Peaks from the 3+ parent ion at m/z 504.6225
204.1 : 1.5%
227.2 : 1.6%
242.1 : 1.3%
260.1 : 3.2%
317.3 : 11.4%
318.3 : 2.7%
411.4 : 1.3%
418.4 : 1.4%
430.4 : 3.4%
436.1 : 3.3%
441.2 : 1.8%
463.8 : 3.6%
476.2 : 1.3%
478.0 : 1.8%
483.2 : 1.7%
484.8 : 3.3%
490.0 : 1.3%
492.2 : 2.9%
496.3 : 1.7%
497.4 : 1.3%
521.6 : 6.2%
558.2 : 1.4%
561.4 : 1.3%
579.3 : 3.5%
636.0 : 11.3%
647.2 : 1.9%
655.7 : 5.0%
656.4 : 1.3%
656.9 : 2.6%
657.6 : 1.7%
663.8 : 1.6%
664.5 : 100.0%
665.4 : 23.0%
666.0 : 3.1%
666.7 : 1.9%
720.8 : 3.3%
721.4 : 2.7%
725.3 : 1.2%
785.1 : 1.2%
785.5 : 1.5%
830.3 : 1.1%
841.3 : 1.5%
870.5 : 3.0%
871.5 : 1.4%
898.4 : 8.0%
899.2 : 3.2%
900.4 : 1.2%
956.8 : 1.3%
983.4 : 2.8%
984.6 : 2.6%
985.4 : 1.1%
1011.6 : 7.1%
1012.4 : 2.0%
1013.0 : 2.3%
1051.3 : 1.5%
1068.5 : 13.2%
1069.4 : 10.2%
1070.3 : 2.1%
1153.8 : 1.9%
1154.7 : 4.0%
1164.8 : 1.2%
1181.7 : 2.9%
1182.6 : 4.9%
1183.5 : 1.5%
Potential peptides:
#1 AIGNDDRLNLIGIK	confident, 99%
Monoisotopic mass: 1510.8467 Da
Precursor error: -0.7 ppm
Bonds covered: 8 of 13
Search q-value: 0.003
Protein's organism: Arabidopsis thaliana
Neutral mass: 1510.846 Da
Residues the ladder does not order: A1-I2, R7-L10, I13-K14
Fragment assignments: 664.5 = y12++; 317.3 = y3; 636.0 = y11++; 521.6 = y9++; 463.8 = y8++; 579.3 = y10++; 430.4 = y4; 260.1 = y2

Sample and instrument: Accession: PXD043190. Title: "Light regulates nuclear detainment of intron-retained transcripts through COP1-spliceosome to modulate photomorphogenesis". The sample was obtained from Arabidopsis thaliana. Conditions of this sample: genotype: DCS6 overexpression (YFP tag); treatment: immunoprecipitation bait DCS6 (YFP tag). The protease used was trypsin. Acquired on Orbitrap Fusion with HCD. Fragment m/z values are accurate only to about 0.5.